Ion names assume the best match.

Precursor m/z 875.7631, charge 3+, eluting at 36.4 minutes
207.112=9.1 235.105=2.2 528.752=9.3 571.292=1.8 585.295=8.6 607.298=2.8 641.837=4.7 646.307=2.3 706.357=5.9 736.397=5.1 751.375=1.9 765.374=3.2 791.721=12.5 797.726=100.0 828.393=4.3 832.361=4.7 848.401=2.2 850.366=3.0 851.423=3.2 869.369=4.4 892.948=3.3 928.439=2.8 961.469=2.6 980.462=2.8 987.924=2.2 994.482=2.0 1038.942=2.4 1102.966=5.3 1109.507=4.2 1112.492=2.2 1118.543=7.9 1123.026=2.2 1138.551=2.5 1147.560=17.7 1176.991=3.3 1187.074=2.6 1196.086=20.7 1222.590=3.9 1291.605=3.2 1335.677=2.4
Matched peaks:
m/z 736.397: y6
m/z 851.423: y7
m/z 980.462: y8
m/z 1109.507: y9
m/z 1222.590: y10
m/z 1335.677: y11
m/z 892.948: y15++
m/z 961.469: y16++
m/z 1147.560: y19++
m/z 765.374: y19+++
m/z 1196.086: y20++
m/z 797.726: y20+++
m/z 235.105: b2
m/z 1138.551: y19-H2O++
m/z 1187.074: y20-H2O++
m/z 207.112: a2
m/z 607.298: int. PPFQH
Assignment: SFPPFQHPSHQLLEEN(deam)GFKQEK
Match confidence: strong, 90%
Error: +0.6 ppm; Backbone bonds with an ion: 10 of 21; Neutral mass: 2624.267 Da; Order taken from the database: S1-F2, P4-Q6, P8-Q11, G17-K22

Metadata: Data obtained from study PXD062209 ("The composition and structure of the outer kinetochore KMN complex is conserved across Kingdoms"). Sampled organism(s): Arabidopsis thaliana. Digestion: trypsin. Instrument for these spectra: Q Exactive.